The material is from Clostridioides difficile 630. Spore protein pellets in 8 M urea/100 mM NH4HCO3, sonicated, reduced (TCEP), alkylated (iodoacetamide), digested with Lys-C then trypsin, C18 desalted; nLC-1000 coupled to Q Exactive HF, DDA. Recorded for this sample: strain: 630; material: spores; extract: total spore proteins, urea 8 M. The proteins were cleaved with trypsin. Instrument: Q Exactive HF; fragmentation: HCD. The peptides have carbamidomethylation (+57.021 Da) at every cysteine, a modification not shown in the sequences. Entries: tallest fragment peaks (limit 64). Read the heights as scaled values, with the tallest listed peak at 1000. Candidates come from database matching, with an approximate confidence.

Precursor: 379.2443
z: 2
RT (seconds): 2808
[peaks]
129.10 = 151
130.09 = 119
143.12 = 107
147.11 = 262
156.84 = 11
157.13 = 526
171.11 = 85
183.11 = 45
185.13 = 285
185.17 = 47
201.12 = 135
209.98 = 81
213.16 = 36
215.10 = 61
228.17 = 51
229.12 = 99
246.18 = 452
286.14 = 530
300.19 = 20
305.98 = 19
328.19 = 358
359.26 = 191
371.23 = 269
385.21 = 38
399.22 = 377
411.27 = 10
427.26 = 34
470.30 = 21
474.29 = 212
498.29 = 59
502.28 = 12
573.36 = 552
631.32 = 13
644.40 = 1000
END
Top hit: IAVDIVK
P(correct): 99%
Modifications: none | Elemental formula: C35H64N8O10 | Backbone bonds with an ion: 6 of 6 | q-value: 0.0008 | Protein's organism: Clostridioides difficile | Residues the ladder does not order: none
Peak annotations:
* 147.11 = y1+
* 246.18 = y2+
* 359.26 = y3+
* 474.29 = y4+
* 573.36 = y5+
* 644.40 = y6+
* 185.13 = b2+
* 399.22 = b4+
* 129.10 = y1-H2O+
* 130.09 = y1-NH3+
* 228.17 = y2-H2O+
* 157.13 = a2+
* 371.23 = a4+
* 143.12 = int. AV-CO
* 171.11 = int. AV
* 185.17 = int. IV-CO
* 201.12 = int. DI-CO
* 213.16 = int. IV
* 215.10 = int. VD
* 229.12 = int. DI
* 286.14 = int. AVD
* 328.19 = int. VDI
* 427.26 = int. VDIV